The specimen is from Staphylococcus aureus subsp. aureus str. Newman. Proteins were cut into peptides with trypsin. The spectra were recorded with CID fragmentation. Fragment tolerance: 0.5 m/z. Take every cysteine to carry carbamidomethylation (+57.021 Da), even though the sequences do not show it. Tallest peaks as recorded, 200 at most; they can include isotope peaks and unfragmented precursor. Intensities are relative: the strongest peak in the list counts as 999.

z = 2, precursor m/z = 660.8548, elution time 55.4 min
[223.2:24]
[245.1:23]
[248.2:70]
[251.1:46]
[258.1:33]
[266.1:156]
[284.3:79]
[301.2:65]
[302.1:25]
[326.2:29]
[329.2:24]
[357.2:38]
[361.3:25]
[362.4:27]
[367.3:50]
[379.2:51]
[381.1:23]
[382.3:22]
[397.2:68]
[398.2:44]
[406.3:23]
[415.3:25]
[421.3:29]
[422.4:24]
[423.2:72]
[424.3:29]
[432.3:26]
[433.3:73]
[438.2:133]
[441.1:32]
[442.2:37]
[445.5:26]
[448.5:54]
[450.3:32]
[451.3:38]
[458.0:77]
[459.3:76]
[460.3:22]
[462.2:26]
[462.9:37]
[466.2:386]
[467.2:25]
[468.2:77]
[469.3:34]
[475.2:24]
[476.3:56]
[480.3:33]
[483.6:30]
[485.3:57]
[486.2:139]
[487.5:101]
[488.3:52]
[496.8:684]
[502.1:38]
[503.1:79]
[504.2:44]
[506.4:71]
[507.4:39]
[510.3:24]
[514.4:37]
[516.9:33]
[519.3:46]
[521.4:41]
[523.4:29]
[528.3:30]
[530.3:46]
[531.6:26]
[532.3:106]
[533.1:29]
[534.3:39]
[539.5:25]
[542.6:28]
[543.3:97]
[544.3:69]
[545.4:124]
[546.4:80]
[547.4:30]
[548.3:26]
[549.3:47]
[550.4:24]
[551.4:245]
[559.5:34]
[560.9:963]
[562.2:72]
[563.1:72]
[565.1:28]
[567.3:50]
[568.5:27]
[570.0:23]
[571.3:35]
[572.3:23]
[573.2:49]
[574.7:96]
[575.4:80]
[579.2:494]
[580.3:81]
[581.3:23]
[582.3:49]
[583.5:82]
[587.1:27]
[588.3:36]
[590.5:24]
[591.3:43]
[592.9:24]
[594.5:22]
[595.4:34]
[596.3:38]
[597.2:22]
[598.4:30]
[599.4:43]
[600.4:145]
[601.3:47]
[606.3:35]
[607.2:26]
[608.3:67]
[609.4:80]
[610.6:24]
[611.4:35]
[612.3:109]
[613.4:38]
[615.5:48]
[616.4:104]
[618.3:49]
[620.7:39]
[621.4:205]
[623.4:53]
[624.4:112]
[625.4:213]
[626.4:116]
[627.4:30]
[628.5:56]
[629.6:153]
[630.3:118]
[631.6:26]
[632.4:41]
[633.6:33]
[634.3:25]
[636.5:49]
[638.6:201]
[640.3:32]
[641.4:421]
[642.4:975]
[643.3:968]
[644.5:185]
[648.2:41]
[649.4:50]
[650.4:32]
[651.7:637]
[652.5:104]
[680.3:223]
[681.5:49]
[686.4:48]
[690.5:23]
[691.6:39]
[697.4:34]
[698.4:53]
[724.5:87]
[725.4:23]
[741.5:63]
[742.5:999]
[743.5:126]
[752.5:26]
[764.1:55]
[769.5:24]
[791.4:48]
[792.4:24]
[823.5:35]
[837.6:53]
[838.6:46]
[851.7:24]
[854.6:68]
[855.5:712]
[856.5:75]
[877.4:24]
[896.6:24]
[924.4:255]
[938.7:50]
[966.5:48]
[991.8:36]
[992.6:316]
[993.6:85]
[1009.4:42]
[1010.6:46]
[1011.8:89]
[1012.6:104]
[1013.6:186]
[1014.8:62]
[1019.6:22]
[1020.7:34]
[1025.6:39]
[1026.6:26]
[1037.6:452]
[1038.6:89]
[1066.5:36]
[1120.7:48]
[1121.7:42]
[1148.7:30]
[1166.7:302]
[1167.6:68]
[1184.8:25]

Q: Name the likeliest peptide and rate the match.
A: AEGAHITPFIEK(+8.01)
Certainty: 0.99

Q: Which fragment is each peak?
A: 284.3: y2, 397.2: y3, 641.4: y5, 742.5: y6, 855.5: y7, 992.6: y8, 496.8: y8(2+), 532.3: y9(2+), 560.9: y10(2+), 625.4: y11(2+), 258.1: b3, 329.2: b4, 466.2: b5, 579.2: b6, 680.3: b7, 924.4: b9, 1037.6: b10, 1166.7: b11, 266.1: y2-H2O, 624.4: y5-NH3, 724.5: y6-H2O, 837.6: y7-H2O, 616.4: y11-H2O(2+), 1019.6: b10-H2O, 301.2: a4, 438.2: a5, 651.7: parent-H2O(2+), 467.2: b5 isotope, 580.3: b6 isotope, 681.5: b7 isotope, 743.5: y6 isotope, 856.5: y7 isotope, 993.6: y8 isotope, 1038.6: b10 isotope, 1167.6: b11 isotope